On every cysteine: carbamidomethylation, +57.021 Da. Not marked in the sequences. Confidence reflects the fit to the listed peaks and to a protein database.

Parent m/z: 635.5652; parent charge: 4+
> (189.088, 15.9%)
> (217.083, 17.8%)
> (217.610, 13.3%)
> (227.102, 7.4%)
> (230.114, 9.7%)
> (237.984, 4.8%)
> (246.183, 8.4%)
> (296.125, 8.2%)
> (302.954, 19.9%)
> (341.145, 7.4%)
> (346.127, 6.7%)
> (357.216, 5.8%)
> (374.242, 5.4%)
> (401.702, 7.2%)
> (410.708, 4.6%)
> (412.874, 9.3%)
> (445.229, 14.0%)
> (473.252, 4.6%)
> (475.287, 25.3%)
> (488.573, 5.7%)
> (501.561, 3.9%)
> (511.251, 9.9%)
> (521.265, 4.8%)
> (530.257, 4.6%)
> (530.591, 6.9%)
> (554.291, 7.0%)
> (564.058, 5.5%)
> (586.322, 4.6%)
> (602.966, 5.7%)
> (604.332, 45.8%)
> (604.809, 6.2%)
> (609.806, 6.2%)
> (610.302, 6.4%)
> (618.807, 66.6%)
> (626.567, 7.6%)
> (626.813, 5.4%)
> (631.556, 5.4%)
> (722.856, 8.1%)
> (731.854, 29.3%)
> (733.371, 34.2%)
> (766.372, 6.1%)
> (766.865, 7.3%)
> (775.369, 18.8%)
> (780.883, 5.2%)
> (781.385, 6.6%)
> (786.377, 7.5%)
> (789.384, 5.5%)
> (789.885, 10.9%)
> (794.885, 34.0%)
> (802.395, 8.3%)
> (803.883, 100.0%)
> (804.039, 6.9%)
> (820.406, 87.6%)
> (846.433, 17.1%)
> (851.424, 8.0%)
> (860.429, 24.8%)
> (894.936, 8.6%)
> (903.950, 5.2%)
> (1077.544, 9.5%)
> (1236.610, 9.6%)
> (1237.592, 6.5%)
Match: GSKDHNIRAQEPESGLSEETQVK
How sure: 0.99
Share of listed intensity explained: 79% | Protein: DNA-dependent protein kinase catalytic subunit (PRKDC, P78527) | Protein positions: 4083-4105
Interpreted peaks: 246.183 is y2; 374.242 is y3; 475.287 is y4; 604.332 is y5; 733.371 is y6; 820.406 is y7; 410.708 is y7^2+; 1077.544 is y10; 780.883 is y14^2+; 554.291 is b10^2+; 1236.610 is b11; 618.807 is b11^2+; 412.874 is b11^3+; 445.229 is b12^3+; 731.854 is b13^2+; 775.369 is b14^2+; 803.883 is b15^2+; 860.429 is b16^2+; 903.950 is b17^2+; 602.966 is b17^3+; 357.216 is y3-NH3; 586.322 is y5-H2O; 802.395 is y7-H2O; 401.702 is y7-H2O^2+; 609.806 is b11-H2O^2+; 610.302 is b11-NH3^2+; 722.856 is b13-H2O^2+; 766.372 is b14-H2O^2+; 766.865 is b14-NH3^2+; 794.885 is b15-H2O^2+; 851.424 is b16-H2O^2+; 894.936 is b17-H2O^2+; 189.088 is internal-ES-CO; 217.083 is internal-ES; 227.102 is internal-EP; 230.114 is internal-TQ; 346.127 is internal-SEE; 781.385 is y14^2+ isotope

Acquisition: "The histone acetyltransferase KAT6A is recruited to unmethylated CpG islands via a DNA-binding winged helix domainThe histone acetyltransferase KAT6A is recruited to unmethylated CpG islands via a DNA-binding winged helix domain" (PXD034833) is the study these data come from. Sample from Homo sapiens. The digest was prepared with trypsin. Fragmentation by HCD; spectra measured on Q Exactive HF.